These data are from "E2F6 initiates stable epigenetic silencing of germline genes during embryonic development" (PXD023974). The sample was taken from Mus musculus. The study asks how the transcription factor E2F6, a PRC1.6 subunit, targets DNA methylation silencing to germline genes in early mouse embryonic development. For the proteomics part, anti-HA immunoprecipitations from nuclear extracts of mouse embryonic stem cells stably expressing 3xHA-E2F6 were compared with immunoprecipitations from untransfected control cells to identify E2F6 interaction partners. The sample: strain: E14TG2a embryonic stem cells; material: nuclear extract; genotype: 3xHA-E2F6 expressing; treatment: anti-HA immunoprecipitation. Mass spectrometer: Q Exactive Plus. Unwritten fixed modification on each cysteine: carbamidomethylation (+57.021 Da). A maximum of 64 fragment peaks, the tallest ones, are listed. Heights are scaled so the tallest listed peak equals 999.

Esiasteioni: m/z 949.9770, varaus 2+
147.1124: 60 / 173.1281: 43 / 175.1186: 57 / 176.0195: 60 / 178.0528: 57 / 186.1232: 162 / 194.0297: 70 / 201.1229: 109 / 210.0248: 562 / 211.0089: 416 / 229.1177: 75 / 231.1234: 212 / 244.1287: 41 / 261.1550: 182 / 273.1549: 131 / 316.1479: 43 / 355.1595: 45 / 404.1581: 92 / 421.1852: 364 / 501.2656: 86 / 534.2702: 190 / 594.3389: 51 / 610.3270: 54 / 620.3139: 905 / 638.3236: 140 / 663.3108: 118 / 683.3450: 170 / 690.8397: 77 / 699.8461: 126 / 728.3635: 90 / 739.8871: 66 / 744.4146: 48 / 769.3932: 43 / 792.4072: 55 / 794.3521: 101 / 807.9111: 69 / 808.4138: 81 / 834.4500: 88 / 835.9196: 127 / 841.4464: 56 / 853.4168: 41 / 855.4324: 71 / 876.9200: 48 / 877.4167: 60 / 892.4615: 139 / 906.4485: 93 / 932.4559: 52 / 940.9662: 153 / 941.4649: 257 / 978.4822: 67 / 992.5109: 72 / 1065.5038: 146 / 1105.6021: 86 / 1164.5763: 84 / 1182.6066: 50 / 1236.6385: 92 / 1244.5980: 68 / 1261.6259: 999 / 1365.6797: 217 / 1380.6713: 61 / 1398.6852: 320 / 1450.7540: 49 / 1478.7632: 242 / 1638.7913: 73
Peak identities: 147.1124 y1, 261.1550 y2, 421.1852 y3, 534.2702 y4, 663.3108 y5, 794.3521 y6, 1065.5038 y9, 1164.5763 y10, 1261.6259 y11, 1398.6852 y12, 699.8461 y12(2+), 792.4072 y14(2+), 835.9196 y15(2+), 892.4615 y16(2+), 229.1177 b2, 316.1479 b3, 501.2656 b5, 638.3236 b6, 834.4500 b8, 992.5109 b10, 1105.6021 b11, 1236.6385 b12, 1365.6797 b13, 683.3450 b13(2+), 1478.7632 b14, 739.8871 b14(2+), 1638.7913 b15, 876.9200 b16(2+), 244.1287 y2-17, 404.1581 y3-17, 1244.5980 y11-17, 1380.6713 y12-18, 690.8397 y12-18(2+), 355.1595 b4-18, 620.3139 b6-18, 201.1229 a2, 610.3270 a6, 1450.7540 a14, 940.9662 p-18(2+), 941.4649 p-17(2+), 186.1232 internal GK, 273.1549 internal SGK, 877.4167 b16(2+) iso1
Interpretation: DLSGKHPVSALMEICNK (99%)
Modified residues: only the fixed ones
Chemical formula: C80H135N23O26S2
Calculated monoisotopic mass: 1897.9390 Da
Mass error: +0.2 ppm
Explained intensity: 75%
Bonds covered: 14 of 16
From protein: Protein SON (Son, Q9QX47)
Precursor neutral mass: 1897.939 Da
Order taken from the database: G4-K5, S9-A10